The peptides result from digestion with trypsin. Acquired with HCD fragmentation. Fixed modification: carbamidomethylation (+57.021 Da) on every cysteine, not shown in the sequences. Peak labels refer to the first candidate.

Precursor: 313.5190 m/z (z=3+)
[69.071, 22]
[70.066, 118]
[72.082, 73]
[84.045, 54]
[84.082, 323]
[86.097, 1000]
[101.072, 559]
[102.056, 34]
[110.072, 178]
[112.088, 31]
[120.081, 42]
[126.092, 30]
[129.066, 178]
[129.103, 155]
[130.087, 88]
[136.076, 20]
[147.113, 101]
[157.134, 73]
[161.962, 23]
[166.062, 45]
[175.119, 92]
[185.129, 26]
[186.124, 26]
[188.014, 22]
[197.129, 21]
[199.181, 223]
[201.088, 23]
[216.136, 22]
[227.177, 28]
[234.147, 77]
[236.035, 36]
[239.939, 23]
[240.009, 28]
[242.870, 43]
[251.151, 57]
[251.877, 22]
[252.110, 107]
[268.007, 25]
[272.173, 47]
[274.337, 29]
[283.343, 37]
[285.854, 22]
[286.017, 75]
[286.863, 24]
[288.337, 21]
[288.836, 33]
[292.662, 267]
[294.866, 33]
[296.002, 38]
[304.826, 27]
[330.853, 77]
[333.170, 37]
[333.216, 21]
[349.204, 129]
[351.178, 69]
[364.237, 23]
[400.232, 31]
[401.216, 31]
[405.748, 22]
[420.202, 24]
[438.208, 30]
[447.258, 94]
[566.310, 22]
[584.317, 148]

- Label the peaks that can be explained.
  immonium V at 72.082; immonium K-NH3 at 84.082; immonium L/I at 86.097; a2 at 101.072; immonium H at 110.072; b2 at 129.066; y1-H2O at 129.103; y1-NH3 at 130.087; y1 at 147.113; AL-CO internal at 157.134; AL internal at 185.129; LI-CO internal at 199.181; y2-H2O at 216.136; LI internal at 227.177; y2 at 234.147; IH internal at 251.151; HN internal at 252.110; y5++ at 292.662; y3 at 333.216; y6++ at 349.204; HNV internal at 351.178; LIH internal at 364.237; y7++ at 405.748; HNVS internal at 438.208; y4 at 447.258; y5-H2O at 566.310; y5 at 584.317

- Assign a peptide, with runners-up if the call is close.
  GALIHNVSK (99%)